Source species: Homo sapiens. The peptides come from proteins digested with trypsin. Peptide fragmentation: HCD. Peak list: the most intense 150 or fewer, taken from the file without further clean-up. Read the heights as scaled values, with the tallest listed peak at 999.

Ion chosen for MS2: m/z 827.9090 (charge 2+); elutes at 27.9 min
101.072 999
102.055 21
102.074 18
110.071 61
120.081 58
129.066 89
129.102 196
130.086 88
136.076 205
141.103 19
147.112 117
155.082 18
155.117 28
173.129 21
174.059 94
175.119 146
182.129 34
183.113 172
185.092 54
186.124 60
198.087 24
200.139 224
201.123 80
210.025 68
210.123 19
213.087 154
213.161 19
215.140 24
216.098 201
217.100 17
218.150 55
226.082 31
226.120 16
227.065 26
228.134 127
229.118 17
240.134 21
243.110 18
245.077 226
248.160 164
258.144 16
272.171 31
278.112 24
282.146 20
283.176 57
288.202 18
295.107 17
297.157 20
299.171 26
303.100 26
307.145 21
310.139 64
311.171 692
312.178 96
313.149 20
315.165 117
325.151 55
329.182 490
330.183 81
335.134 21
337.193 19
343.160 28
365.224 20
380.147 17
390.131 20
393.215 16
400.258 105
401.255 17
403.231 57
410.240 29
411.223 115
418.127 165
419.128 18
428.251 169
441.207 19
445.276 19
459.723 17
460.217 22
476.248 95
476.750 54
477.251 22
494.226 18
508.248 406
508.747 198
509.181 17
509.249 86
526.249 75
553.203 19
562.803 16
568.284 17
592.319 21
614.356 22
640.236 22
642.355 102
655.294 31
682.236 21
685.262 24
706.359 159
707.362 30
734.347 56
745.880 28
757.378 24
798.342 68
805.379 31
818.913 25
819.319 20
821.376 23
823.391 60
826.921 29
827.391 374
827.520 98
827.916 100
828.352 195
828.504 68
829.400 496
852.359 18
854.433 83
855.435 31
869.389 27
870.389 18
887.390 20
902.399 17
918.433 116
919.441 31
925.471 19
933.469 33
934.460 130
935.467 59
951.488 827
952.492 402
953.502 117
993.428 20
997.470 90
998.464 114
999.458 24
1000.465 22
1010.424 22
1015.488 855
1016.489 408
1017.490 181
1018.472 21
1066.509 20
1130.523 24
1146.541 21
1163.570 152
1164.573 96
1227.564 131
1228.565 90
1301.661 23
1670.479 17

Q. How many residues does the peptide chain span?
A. 15 residues long.

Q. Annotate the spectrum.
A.
- imm Q, 101.072
- imm Q isotope, 102.074
- y1-H2O, 129.102
- y1-NH3, 130.086
- y1, 147.112
- a2, 173.129
- b2-H2O, 183.113
- y2-H2O, 200.139
- b2, 201.123
- y2, 218.150
- int(SQV-H2O), 297.157
- int(NLA), 299.171
- int(PDP), 310.139
- b3-H2O, 311.171
- b3-H2O isotope, 312.178
- int(SQV), 315.165
- b3, 329.182
- b3 isotope, 330.183
- a4, 400.258
- b4-H2O, 410.240
- b4-NH3, 411.223
- b4, 428.251
- y4, 445.276
- y8++, 459.723
- y9-CH4SO++, 476.248
- y9-CH4SO++ isotope, 476.750
- y9-CH4SO++ 2nd isotope, 477.251
- y9++, 508.248
- y9++ isotope, 508.747
- y9++ 2nd isotope, 509.249
- y5, 592.319
- y6-CH4SO, 642.355
- int(PPDNM[+15.9949]N), 685.262
- y6, 706.359
- y6 isotope, 707.362
- prec-H2O++, 818.913
- y7, 821.376
- y8-CH4SO, 854.433
- y8-CH4SO isotope, 855.435
- y8, 918.433
- y8 isotope, 919.441
- y9-CH4SO, 951.488
- y9-CH4SO isotope, 952.492
- y9-CH4SO 2nd isotope, 953.502
- y9-H2O, 997.470
- y9-NH3, 998.464
- y9, 1015.488
- y9 isotope, 1016.489
- y9 2nd isotope, 1017.490
- y10, 1130.523
- b11-CH4SO, 1146.541
- y11-CH4SO, 1163.570
- y11-CH4SO isotope, 1164.573
- y11, 1227.564
- y11 isotope, 1228.565

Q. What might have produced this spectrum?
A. {"LSQVPDPPDNM[+15.9949]NLAK": 0.99}

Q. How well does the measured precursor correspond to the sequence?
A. The error is +0.1 ppm, given a calculated m/z of 827.9089.

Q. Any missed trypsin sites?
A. There are none.